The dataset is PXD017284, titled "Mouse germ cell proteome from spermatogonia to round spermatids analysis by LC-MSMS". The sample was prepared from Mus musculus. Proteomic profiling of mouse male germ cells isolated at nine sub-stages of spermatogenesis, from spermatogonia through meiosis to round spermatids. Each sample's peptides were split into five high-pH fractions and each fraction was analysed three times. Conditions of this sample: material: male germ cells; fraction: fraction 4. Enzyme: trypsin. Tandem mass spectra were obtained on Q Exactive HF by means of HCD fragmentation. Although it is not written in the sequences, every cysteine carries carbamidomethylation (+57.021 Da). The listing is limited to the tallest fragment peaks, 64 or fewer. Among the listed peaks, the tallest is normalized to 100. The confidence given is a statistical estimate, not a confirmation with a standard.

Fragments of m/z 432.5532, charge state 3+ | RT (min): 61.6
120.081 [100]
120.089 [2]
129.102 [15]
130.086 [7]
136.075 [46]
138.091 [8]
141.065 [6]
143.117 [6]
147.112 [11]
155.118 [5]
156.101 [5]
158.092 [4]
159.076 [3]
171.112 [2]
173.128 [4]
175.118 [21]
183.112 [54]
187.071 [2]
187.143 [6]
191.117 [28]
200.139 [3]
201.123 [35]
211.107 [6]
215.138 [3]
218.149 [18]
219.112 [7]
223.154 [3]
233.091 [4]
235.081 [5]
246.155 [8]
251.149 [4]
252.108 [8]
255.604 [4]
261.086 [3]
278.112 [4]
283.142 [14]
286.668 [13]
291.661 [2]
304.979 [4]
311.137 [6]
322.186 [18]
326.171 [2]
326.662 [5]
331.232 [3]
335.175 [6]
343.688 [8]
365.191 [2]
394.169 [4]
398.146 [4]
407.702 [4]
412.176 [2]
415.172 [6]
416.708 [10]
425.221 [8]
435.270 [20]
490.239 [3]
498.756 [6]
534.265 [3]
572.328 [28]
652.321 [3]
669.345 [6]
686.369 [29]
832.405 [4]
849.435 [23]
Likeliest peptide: EVAFYNHLFR
Probability: 99%
Modified residues: none | Formula: C62H86N16O15 | Theoretical neutral mass: 1294.6459 Da | Error: -6.2 ppm | Matched intensity: 69% | Bonds covered: 7 of 9
Fragment ions:
120.081 [100] immonium F
120.089 [2] none
129.102 [15] none
130.086 [7] none
136.075 [46] immonium Y
138.091 [8] none
141.065 [6] none
143.117 [6] int VA-CO
147.112 [11] none
155.118 [5] none
156.101 [5] none
158.092 [4] y1-NH3
159.076 [3] none
171.112 [2] int VA
173.128 [4] none
175.118 [21] y1
183.112 [54] none
187.071 [2] none
187.143 [6] none
191.117 [28] int AF-CO
200.139 [3] none
201.123 [35] a2
211.107 [6] b2-H2O
215.138 [3] none
218.149 [18] none
219.112 [7] int AF
223.154 [3] int HL-CO
233.091 [4] none
235.081 [5] none
246.155 [8] none
251.149 [4] int HL
252.108 [8] int NH
255.604 [4] none
261.086 [3] none
278.112 [4] int YN
283.142 [14] int FY-CO
286.668 [13] y4++
291.661 [2] none
304.979 [4] none
311.137 [6] int FY
322.186 [18] y2
326.171 [2] none
326.662 [5] none
331.232 [3] none
335.175 [6] y5-NH3++
343.688 [8] y5++
365.191 [2] int NHL
394.169 [4] none
398.146 [4] none
407.702 [4] none
412.176 [2] none
415.172 [6] int YNH
416.708 [10] y6-NH3++
425.221 [8] y6++
435.270 [20] y3
490.239 [3] y7-NH3++
498.756 [6] y7++
534.265 [3] none
572.328 [28] y4
652.321 [3] none
669.345 [6] y5-NH3
686.369 [29] y5
832.405 [4] y6-NH3
849.435 [23] y6